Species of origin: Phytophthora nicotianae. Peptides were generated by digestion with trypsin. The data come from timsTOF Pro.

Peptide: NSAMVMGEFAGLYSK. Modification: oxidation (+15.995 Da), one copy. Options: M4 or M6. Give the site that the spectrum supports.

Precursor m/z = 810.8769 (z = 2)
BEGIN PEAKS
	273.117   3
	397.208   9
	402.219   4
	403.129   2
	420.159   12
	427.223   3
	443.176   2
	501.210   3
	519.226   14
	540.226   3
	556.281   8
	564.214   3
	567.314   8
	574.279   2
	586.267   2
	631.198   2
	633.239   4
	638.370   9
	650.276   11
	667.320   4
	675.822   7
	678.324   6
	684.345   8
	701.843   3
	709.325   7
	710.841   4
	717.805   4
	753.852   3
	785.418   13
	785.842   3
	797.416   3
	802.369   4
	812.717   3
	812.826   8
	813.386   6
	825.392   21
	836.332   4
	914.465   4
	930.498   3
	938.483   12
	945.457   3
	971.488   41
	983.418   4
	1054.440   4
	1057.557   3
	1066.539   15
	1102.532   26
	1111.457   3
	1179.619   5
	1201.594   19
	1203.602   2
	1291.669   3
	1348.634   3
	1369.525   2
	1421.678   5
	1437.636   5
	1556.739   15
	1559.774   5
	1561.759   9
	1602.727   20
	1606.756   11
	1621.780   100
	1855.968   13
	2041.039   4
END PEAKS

The modification is located at M4, i.e. NSAM[Oxidation]VMGEFAGLYSK. The signal assigned to b5 at 519.226, y10 at 1102.532 and y11 at 1201.594 is compatible with M4 and not with M6.

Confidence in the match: 99%
Peak labels:
273.117 → b3
397.208 → y3
403.129 → b4-NH3
420.159 → b4
501.210 → b5-H2O
519.226 → b5
567.314 → y5
586.267 → b6-CH4SO
633.239 → b6-NH3
650.276 → b6
753.852 → y14++
785.418 → y7
802.369 → precursor-NH3++
836.332 → b8
914.465 → y8
971.488 → y9
1054.440 → b10
1102.532 → y10
1111.457 → b11
1201.594 → y11
1348.634 → y12